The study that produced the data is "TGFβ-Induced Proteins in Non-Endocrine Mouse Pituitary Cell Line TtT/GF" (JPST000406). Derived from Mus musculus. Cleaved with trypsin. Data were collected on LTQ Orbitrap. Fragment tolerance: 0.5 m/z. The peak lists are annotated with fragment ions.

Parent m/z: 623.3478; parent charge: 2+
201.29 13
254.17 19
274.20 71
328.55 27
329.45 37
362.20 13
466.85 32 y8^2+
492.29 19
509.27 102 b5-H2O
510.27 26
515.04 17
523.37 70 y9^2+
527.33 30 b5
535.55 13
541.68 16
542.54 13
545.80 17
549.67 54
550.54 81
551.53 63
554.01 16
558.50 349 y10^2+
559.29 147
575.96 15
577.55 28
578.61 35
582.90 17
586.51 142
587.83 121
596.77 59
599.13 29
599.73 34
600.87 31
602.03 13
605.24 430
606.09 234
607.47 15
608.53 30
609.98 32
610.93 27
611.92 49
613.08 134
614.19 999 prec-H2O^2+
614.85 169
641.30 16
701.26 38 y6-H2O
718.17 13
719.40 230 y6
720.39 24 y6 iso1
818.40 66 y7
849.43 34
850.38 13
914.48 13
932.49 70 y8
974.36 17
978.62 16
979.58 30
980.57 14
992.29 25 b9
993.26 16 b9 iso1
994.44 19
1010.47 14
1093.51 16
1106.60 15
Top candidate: EALNVINTHTK[Label:13C(6)]
Estimated confidence: almost certain, 99%
Alternative assignments: none
Mods: a heavy SILAC label on K11 | Error: -0.8 ppm | Share of listed intensity explained: 45% | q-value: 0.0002 | From protein: Signal recognition particle subunit SRP72 (Srp72, F8VQC1) | Taxon: Mus musculus